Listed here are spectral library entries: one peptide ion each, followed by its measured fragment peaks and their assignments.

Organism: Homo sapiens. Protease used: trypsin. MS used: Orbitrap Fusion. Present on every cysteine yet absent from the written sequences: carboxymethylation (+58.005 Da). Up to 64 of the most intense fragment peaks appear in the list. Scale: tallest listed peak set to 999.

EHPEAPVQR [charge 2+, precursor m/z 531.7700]
1) mz:110.071 int:90 = imm(H)
2) mz:115.086 int:20
3) mz:129.102 int:174
4) mz:129.112 int:39
5) mz:130.086 int:53
6) mz:141.103 int:41 = internal AP-CO
7) mz:144.339 int:20
8) mz:147.113 int:124
9) mz:152.691 int:25
10) mz:153.637 int:24
11) mz:166.062 int:54
12) mz:169.099 int:26 = internal AP
13) mz:173.495 int:228
14) mz:175.119 int:131 = y1
15) mz:185.165 int:40
16) mz:187.107 int:29
17) mz:197.129 int:26 = internal PV
18) mz:204.136 int:47
19) mz:221.104 int:205
20) mz:227.104 int:41 = internal PE
21) mz:239.115 int:96 = a2
22) mz:249.099 int:390 = b2-H2O
23) mz:250.083 int:75
24) mz:267.110 int:516 = b2
25) mz:340.734 int:27
26) mz:343.236 int:143
27) mz:344.240 int:157
28) mz:345.242 int:224
29) mz:398.722 int:108 = y7++
30) mz:423.569 int:39
31) mz:460.585 int:56
32) mz:475.603 int:38
33) mz:478.761 int:37
34) mz:481.724 int:30
35) mz:481.910 int:73
36) mz:496.936 int:69
37) mz:497.266 int:34
38) mz:499.302 int:83 = y4
39) mz:513.303 int:51
40) mz:514.293 int:43
41) mz:522.767 int:53 = p-H2O++
42) mz:523.269 int:59 = p-H2O++ isotope
43) mz:570.340 int:190 = y5
44) mz:699.384 int:91 = y6
45) mz:745.364 int:33
46) mz:749.835 int:31
47) mz:796.437 int:999 = y7
48) mz:871.028 int:38
Certainty: almost certain

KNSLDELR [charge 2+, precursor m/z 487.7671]
1) mz:110.072 int:101
2) mz:112.087 int:69 = imm(R-NH3)
3) mz:128.071 int:301
4) mz:129.102 int:999
5) mz:136.077 int:59
6) mz:144.102 int:111
7) mz:147.113 int:156
8) mz:158.093 int:94 = y1-NH3
9) mz:173.493 int:454
10) mz:173.504 int:58
11) mz:175.119 int:406 = y1
12) mz:184.109 int:77
13) mz:197.128 int:44
14) mz:198.126 int:60
15) mz:201.125 int:64
16) mz:203.103 int:125
17) mz:209.092 int:134
18) mz:218.150 int:55
19) mz:226.119 int:210 = b2-NH3
20) mz:228.136 int:57
21) mz:231.098 int:127
22) mz:243.145 int:72 = b2
23) mz:260.197 int:49
24) mz:288.205 int:312 = y2
25) mz:300.133 int:53
26) mz:303.216 int:144
27) mz:313.150 int:65 = b3-NH3
28) mz:417.250 int:171 = y3
29) mz:426.272 int:44
30) mz:438.248 int:52
31) mz:470.745 int:66
32) mz:471.299 int:64
33) mz:478.765 int:57 = p-H2O++
34) mz:479.259 int:250 = p-NH3++
35) mz:480.355 int:46
36) mz:480.476 int:52
37) mz:503.267 int:60
38) mz:517.298 int:55
39) mz:530.258 int:143
40) mz:532.276 int:149 = y4
41) mz:537.320 int:81
42) mz:558.299 int:48 = b5
43) mz:572.345 int:149
44) mz:604.323 int:61
45) mz:631.307 int:63
46) mz:636.413 int:174
47) mz:645.359 int:132 = y5
48) mz:653.286 int:59
49) mz:671.309 int:124
50) mz:672.301 int:53
51) mz:674.333 int:70
52) mz:701.652 int:49
53) mz:732.395 int:647 = y6
54) mz:744.396 int:218
55) mz:748.390 int:92
56) mz:801.438 int:67
57) mz:820.403 int:259
58) mz:828.427 int:60 = y7-H2O
59) mz:829.412 int:195 = y7-NH3
60) mz:840.448 int:48
61) mz:846.439 int:955 = y7
62) mz:856.427 int:57
63) mz:857.410 int:170
64) mz:863.430 int:61
Certainty: almost certain

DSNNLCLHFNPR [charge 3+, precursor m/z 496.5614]
1) mz:110.071 int:532 = imm(H)
2) mz:120.081 int:857 = imm(F)
3) mz:120.091 int:126
4) mz:129.066 int:136
5) mz:129.102 int:612
6) mz:130.050 int:289
7) mz:130.086 int:193
8) mz:136.076 int:206
9) mz:147.113 int:459
10) mz:171.150 int:111
11) mz:173.129 int:144
12) mz:173.466 int:341
13) mz:175.071 int:624 = a2
14) mz:175.119 int:252 = y1
15) mz:185.056 int:132 = b2-H2O
16) mz:185.092 int:104
17) mz:187.145 int:999
18) mz:197.128 int:210
19) mz:200.141 int:126 = internal NL-CO
20) mz:201.124 int:148
21) mz:203.067 int:134 = b2
22) mz:212.067 int:130
23) mz:215.139 int:311
24) mz:219.149 int:329
25) mz:228.135 int:142 = internal NL
26) mz:229.094 int:266 = internal NN
27) mz:247.111 int:114
28) mz:255.145 int:203 = y2-NH3
29) mz:260.197 int:143
30) mz:272.172 int:345 = y2
31) mz:278.155 int:236
32) mz:294.183 int:123
33) mz:296.189 int:147
34) mz:330.178 int:381
35) mz:335.676 int:714 = y5++
36) mz:342.180 int:112 = internal NNL
37) mz:360.208 int:467
38) mz:365.184 int:252
39) mz:368.213 int:108
40) mz:386.216 int:283 = y3
41) mz:392.217 int:241 = y6++
42) mz:406.206 int:101
43) mz:463.721 int:131
44) mz:472.727 int:411 = y7++
45) mz:479.141 int:162
46) mz:529.270 int:286 = y8++
47) mz:529.772 int:298 = y8++ isotope
48) mz:533.286 int:901 = y4
49) mz:541.784 int:103
50) mz:577.780 int:103 = y9-NH3++
51) mz:586.290 int:145 = y9++
52) mz:592.276 int:345
53) mz:626.284 int:165
54) mz:634.803 int:180 = y10-NH3++
55) mz:638.350 int:108
56) mz:644.332 int:108
57) mz:655.891 int:101
58) mz:670.346 int:784 = y5
59) mz:707.302 int:239
60) mz:749.391 int:103
61) mz:778.341 int:907
62) mz:783.432 int:344 = y6
63) mz:896.468 int:100
64) mz:944.444 int:530 = y7
Certainty: almost certain

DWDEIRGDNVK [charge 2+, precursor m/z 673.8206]
1) mz:129.102 int:302 = y1-H2O
2) mz:130.065 int:171
3) mz:130.086 int:238 = y1-NH3
4) mz:132.082 int:66
5) mz:136.076 int:320
6) mz:143.045 int:80
7) mz:145.062 int:58
8) mz:147.113 int:446 = y1
9) mz:159.092 int:242 = imm(W)
10) mz:175.119 int:127
11) mz:186.088 int:69
12) mz:229.120 int:51
13) mz:230.077 int:78 = internal DN
14) mz:235.146 int:65
15) mz:246.182 int:80 = y2
16) mz:273.122 int:68
17) mz:274.119 int:470 = a2
18) mz:284.103 int:94 = b2-H2O
19) mz:302.115 int:221 = b2
20) mz:305.137 int:51
21) mz:360.225 int:156 = y3
22) mz:417.142 int:107 = b3
23) mz:465.755 int:130 = y8++
24) mz:481.430 int:63
25) mz:523.267 int:60 = y9++
26) mz:546.190 int:70 = b4
27) mz:551.240 int:56 = b9++
28) mz:559.359 int:55
29) mz:560.277 int:88
30) mz:561.267 int:166
31) mz:564.254 int:58
32) mz:582.263 int:82
33) mz:607.802 int:64 = y10-NH3++
34) mz:616.309 int:426 = y10++
35) mz:618.288 int:999
36) mz:647.295 int:88
37) mz:664.824 int:100 = p-H2O++
38) mz:665.314 int:264 = p-NH3++
39) mz:666.307 int:76
40) mz:683.319 int:106
41) mz:685.332 int:78
42) mz:688.381 int:80 = y6
43) mz:717.356 int:527
44) mz:784.421 int:50 = y7-NH3
45) mz:800.362 int:105
46) mz:801.478 int:56
47) mz:809.356 int:69
48) mz:851.389 int:70
49) mz:869.399 int:88
50) mz:880.419 int:328
51) mz:930.507 int:86 = y8
52) mz:956.412 int:59
53) mz:957.433 int:54
54) mz:987.423 int:251 = b8
55) mz:991.446 int:72
56) mz:1028.502 int:101 = y9-NH3
57) mz:1045.526 int:322 = y9
58) mz:1065.521 int:65
59) mz:1073.486 int:60
60) mz:1085.493 int:78
61) mz:1101.465 int:500 = b9
62) mz:1141.505 int:131
63) mz:1172.535 int:240 = a10
64) mz:1200.537 int:250 = b10
Certainty: almost certain